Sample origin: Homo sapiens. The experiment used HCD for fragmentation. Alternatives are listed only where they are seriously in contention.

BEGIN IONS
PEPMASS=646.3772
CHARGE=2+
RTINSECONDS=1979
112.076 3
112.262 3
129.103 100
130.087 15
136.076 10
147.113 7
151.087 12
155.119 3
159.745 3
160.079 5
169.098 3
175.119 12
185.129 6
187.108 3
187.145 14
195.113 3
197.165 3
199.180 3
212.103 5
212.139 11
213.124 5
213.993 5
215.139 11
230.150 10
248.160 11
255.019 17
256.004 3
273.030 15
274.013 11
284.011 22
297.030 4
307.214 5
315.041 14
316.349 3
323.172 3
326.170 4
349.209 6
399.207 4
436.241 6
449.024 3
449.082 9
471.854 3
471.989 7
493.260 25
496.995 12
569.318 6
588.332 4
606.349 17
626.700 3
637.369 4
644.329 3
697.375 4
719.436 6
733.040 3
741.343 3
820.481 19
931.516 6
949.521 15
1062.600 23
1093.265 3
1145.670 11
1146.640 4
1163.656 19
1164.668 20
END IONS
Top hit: KTIETLLGSTTK, probability 99%
Modifications: none
Molecular formula: C56H102N14O20
Calculated mass: 1290.7395 Da
Mass error: +0.3 ppm
Bonds covered: 11 of 11
Protein: DNA polymerase epsilon subunit 2 (POLE2, P56282)
Position in protein: 166-177
Taxon: Homo sapiens
Labelled peaks:
129.103 y1-18
130.087 y1-17
147.113 y1
212.139 b2-18
213.124 b2-17
230.150 b2
248.160 y2
349.209 y3
436.241 y4
493.260 y5
588.332 y6-18
606.349 y6
637.369 parent-18^2
719.436 y7
820.481 y8
931.516 y9-18
949.521 y9
1062.600 y10
1146.640 y11-17
1163.656 y11
1164.668 y11 M+1